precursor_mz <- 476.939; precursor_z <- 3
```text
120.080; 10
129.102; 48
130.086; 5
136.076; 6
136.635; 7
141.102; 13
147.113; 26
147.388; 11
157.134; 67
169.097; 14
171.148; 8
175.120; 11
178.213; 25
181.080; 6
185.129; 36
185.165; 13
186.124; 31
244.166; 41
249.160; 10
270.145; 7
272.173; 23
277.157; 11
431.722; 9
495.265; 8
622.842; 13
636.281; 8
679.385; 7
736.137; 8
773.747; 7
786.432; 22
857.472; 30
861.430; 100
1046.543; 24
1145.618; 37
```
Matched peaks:
861.430,y7
157.134,a2
129.102,y1-H2O
1145.618,y10
185.129,b2
186.124,internal-GK
147.113,y1
1046.543,y9
622.842,y11^2+
495.265,y8^2+
679.385,y12^2+
136.076,imm Y
130.086,y1-NH3
Candidate: ALVVGKPHSYVMK
Match confidence: near certain, 99%
Close rivals: none close
Mods: none
Explained intensity: 58%
Bonds covered: 7 of 12
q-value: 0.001
Precursor neutral mass: 1427.795 Da
Order taken from the database: P7-M12

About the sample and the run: Organisms in this study: Spodoptera frugiperda and Trichoplusia ni. Conditions of this sample: strain: High Five; material: cells; extract: tryptic peptides, high pH reversed-phase prefractionated; method: MaxQuant Andromeda peak list, HCD FTMS. For digestion, trypsin was used. Fragment peaks have been charge-reduced to 1+ wherever their charge could be determined.